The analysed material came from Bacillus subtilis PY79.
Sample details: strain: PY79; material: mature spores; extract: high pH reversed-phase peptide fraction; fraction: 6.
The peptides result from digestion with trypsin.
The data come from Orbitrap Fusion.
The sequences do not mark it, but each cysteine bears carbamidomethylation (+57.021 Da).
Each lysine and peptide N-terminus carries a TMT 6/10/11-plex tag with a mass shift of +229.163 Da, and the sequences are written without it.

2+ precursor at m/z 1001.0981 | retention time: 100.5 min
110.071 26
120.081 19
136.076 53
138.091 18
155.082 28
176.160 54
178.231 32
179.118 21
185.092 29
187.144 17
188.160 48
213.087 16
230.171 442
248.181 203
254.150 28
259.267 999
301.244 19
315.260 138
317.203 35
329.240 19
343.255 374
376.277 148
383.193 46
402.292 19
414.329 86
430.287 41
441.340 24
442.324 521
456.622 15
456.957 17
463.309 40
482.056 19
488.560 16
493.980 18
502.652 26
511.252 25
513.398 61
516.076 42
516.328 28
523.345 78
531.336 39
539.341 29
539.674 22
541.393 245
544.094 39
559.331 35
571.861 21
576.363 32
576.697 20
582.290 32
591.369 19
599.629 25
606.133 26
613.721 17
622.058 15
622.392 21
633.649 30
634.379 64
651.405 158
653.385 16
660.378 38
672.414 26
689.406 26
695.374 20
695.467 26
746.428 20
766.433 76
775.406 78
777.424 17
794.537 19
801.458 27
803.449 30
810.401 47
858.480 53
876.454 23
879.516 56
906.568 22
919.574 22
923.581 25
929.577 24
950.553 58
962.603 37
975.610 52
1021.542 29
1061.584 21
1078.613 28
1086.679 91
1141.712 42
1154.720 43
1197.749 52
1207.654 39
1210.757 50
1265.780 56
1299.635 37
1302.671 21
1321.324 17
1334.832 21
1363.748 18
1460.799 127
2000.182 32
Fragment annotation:
* 120.081 = imm F
* 230.171 = cleaved tag
* 254.150 = int VPG
* 315.260 = a1
* 343.255 = b1
* 376.277 = y1
* 383.193 = int PGVE
* 414.329 = a2
* 442.324 = b2
* 511.252 = int PGVEQ
* 513.398 = a3
* 523.345 = y2
* 541.393 = b3
* 582.290 = int PGVEQA
* 634.379 = y3-NH3
* 651.405 = y3
* 695.467 = b5
* 766.433 = y4
* 794.537 = b6
* 879.516 = y5
* 923.581 = b7
* 950.553 = y6
* 1061.584 = y7-NH3
* 1078.613 = y7
* 1207.654 = y8
* 1363.748 = y10
* 1460.799 = y11
Best hit: LVVPGVEQALDQFK (0.90)
Chemical formula: C87[13C]8H155N19[15N]2O25
Monoisotopic mass: 2000.1712 Da
Mass error: +5.2 ppm
Matched intensity: 47%
Bonds covered: 13 of 13
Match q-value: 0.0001
Protein match: Small, acid-soluble spore protein D (sspD, P04833)
Position in protein: 7-20
Observed mass: 2000.182 Da
Residues whose order the peaks leave open: none